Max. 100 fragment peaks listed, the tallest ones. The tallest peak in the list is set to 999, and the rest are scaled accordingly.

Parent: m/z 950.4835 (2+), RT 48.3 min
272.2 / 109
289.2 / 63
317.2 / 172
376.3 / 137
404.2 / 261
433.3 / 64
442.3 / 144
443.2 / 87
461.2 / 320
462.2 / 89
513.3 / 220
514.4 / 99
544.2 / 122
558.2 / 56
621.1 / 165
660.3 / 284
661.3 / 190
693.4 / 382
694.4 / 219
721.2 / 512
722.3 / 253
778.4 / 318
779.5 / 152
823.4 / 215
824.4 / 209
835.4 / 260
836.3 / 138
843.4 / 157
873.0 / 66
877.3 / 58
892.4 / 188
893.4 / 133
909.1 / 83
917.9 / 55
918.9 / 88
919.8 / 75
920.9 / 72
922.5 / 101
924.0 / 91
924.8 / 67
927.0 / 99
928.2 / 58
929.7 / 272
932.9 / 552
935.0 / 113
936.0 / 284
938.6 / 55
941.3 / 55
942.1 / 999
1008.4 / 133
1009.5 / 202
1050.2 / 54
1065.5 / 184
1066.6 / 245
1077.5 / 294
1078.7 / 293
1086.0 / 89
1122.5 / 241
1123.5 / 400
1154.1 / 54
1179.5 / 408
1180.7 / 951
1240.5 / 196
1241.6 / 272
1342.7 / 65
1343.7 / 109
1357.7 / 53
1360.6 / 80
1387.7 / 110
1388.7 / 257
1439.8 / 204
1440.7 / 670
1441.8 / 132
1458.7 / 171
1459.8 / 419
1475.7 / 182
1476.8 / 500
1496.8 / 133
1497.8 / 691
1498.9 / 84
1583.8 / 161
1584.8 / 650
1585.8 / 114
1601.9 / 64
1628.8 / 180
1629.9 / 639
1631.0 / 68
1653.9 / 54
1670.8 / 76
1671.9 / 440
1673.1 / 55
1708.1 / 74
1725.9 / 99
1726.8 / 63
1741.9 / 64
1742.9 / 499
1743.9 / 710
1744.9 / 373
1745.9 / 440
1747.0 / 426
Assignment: (tmt)-SSGPYGGGGQYFAK(ac)PR
Certainty: near certain, 99%
Other candidates: none found
Calculated mass: 1898.9478 Da
Explained intensity: 32%
Bonds covered: 14 of 15
Measured neutral mass: 1898.952 Da
Order taken from the database: G9-Q10
Ions assigned:
y2	272.2
y3	442.3
y4	513.3
y5	660.3
y6	823.4
y8	1008.4
y9	1065.5
y10	1122.5
y11	1179.5
y12	1342.7
y13	1439.8
y14	1496.8
y15	1583.8
b1	317.2
b2	404.2
b3	461.2
b4	558.2
b5	721.2
b6	778.4
b7	835.4
b8	892.4
b10	1077.5
b11	1240.5
b12	1387.7
b13	1458.7
b14	1628.8
b15	1725.9
a1	289.2
a3	433.3
a5	693.4
prec-H2O 2+	941.3
b3 iso1	462.2
y4 iso1	514.4
b5 iso1	722.3
b6 iso1	779.5
b7 iso1	836.3
b8 iso1	893.4
b15 iso1	1726.8

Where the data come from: Species of origin: Homo sapiens. Proteolysis: trypsin. Spectra from Orbitrap Fusion, fragmentation method CID. Fragments were measured at unit resolution, so match them within 0.5 m/z.